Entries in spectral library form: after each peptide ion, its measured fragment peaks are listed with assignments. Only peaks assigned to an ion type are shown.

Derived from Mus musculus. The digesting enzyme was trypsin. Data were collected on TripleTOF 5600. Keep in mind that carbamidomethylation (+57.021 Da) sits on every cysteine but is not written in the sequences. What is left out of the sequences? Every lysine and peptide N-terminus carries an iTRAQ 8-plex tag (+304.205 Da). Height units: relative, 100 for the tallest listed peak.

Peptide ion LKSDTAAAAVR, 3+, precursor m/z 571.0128
175.120   74 y1
257.161   13 y2-NH3
305.213   27 whole tag
328.204   12 y3-NH3
390.298   11 a1
416.256   20 y4
418.292   38 b1
487.298   24 y5
558.344   20 y6
647.369   30 y10++
648.405   14 b7++
659.375   100 y7
756.404   14 y8-H2O
774.404   26 y8
861.448   88 y9
1052.636   18 b4
1153.705   14 b5
1366.809   14 b8
Match confidence: 0.99

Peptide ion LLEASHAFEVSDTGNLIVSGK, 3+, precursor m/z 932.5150
110.072   67 imm H
273.116   42 int. TGN
390.302   33 a1
418.292   100 b1
451.307   61 y1
478.271   58 b6++
508.328   44 y2
513.793   50 b7++
587.325   42 b8++
595.365   92 y3
632.427   27 a3
651.850   27 b9++
660.414   63 b3
694.428   100 y4
731.448   94 b4
807.518   25 y5
1026.606   27 b7
1173.669   27 b8
1394.769   25 y11
1401.766   27 b10
Match confidence: 0.99

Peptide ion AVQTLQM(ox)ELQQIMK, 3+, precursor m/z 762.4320
104.053   17 imm M
376.247   29 b1
451.312   100 y1
475.313   34 b2
582.356   63 y2
603.362   33 b3
686.409   21 b4-H2O
695.446   17 y3
704.432   25 b4
817.500   26 b5
945.563   40 b6
Match confidence: 0.99

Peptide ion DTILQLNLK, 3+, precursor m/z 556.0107
228.134   8 int. LN
305.209   15 whole tag
392.236   11 a1
420.237   62 b1
451.312   100 y1
493.284   7 a2
503.272   23 b2-H2O
521.285   61 b2
564.404   20 y2
606.378   18 a3
616.362   12 b3-H2O
634.359   72 b3
678.434   11 y3
747.450   31 b4
791.527   9 y4
875.497   16 b5
Match confidence: 0.99

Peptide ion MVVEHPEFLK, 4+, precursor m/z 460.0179
104.053   9 imm M
110.072   81 imm H
199.108   30 int. PE-CO
227.101   33 int. PE
235.120   18 int. HP
305.211   39 whole tag
346.153   15 int. EHP-H2O
364.162   7 int. EHP
408.253   15 a1
436.247   100 b1
451.312   93 y1
507.327   7 a2
535.320   35 b2
564.392   7 y2
634.392   35 b3
711.475   11 y3
763.433   67 b4
900.489   24 b5
937.564   18 y5
1126.587   22 b7
Match confidence: 0.99

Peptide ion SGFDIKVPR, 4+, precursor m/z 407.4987
158.094   21 y1-NH3
175.118   90 y1
255.146   52 y2-NH3
272.172   100 y2
305.212   35 whole tag
371.238   36 y3
392.251   23 b1
421.274   14 a2
431.249   52 b2-H2O
449.264   75 b2
516.330   40 y6++
596.335   15 b3
711.364   28 b4
803.530   33 y4
916.619   35 y5
1235.732   15 y8
Match confidence: 0.99